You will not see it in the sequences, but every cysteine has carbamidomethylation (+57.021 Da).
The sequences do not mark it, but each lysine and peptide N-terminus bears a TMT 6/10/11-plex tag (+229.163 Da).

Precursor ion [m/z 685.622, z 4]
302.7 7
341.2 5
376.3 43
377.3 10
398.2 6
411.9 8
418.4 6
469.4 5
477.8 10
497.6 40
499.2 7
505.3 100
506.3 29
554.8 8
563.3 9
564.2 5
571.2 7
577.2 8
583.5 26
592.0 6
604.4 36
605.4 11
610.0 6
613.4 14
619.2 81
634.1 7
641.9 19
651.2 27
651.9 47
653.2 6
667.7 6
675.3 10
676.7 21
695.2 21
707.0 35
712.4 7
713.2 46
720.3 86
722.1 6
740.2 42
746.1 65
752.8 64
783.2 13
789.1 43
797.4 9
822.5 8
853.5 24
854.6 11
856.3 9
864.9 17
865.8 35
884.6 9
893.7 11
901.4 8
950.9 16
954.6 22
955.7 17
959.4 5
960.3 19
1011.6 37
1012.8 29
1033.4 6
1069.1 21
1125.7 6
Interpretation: IFYSITGPGADSPPEGVFAVEK
Estimated probability: 99%
Competing matches: -
Formula: C122[13C]8H197N25[15N]2O37 | Calculated monoisotopic mass: 2738.4573 Da | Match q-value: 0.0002 | Taxon: Homo sapiens | Measured neutral mass: 2738.459 Da
Fragment ions: 376.3: y1 | 505.3: y2 | 604.4: y3 | 302.7: y3^2 | 675.3: y4 | 822.5: y5 | 411.9: y5^2 | 695.2: y11^2 | 752.8: y12^2 | 864.9: y15^2 | 893.7: y16^2 | 1125.7: y20^2 | 853.5: b5 | 954.6: b6 | 477.8: b6^2 | 1011.6: b7 | 583.5: b9^2 | 676.7: b11^2 | 720.3: b12^2 | 959.4: b17^2 | 884.6: y16-H2O^2 | 712.4: a4 | 377.3: y1 iso1 | 506.3: y2 iso1 | 605.4: y3 iso1 | 854.6: b5 iso1 | 955.7: b6 iso1

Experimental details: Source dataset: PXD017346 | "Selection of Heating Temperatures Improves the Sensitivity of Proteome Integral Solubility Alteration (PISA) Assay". Species sampled: Homo sapiens. Enzyme: trypsin. Peptides were fragmented with CID and the spectra were recorded on Orbitrap Fusion. Fragment masses are of low resolution, good to about 0.5 m/z.